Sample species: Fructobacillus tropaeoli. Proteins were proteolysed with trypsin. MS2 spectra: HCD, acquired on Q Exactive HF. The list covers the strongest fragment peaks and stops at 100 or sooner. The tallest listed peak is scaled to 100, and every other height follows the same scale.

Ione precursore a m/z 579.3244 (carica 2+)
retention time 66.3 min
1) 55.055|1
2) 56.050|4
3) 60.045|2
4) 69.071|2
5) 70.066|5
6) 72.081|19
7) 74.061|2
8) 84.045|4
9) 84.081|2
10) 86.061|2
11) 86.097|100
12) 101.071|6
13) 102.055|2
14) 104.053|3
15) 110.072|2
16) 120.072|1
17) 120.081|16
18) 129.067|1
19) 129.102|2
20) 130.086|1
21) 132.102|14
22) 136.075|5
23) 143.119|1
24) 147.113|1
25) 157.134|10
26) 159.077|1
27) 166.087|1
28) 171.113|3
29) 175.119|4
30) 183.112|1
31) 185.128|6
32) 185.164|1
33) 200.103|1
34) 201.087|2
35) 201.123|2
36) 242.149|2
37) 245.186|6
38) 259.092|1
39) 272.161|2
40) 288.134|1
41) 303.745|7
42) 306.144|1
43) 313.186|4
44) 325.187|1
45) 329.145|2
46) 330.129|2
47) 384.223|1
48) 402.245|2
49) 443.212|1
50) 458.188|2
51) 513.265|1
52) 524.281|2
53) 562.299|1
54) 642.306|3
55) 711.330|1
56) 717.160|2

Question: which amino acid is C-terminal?
The residue is leucine or isoleucine (L/I).

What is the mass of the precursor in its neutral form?
1156.634 Da, obtained as 2 × (m/z − 1.00728).

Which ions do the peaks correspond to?
- 132.102: y1
- 245.186: y2
- 185.128: b2
- 313.186: b3
- 384.223: b4
- 513.265: b5
- 642.306: b6
- 157.134: a2
- 159.077: int(SA)
- 183.112: int(IS-H2O)
- 200.103: int(QA)
- 201.087: int(AE)
- 201.123: int(IS)
- 242.149: int(IQ)
- 259.092: int(EE)
- 272.161: int(ISA)
- 329.145: int(QAE)
- 330.129: int(AEE)
- 443.212: int(AEEI)
- 458.188: int(QAEE)
- 60.045: S immonium
- 84.045: E-H2O immonium
- 86.097: L/I immonium
- 101.071: Q immonium
- 102.055: E immonium

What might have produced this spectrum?
AIQAEEISALI [99%]

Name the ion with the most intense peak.
The signal at m/z 86.097 corresponds to L/I immonium, namely the immonium ion of leucine or isoleucine.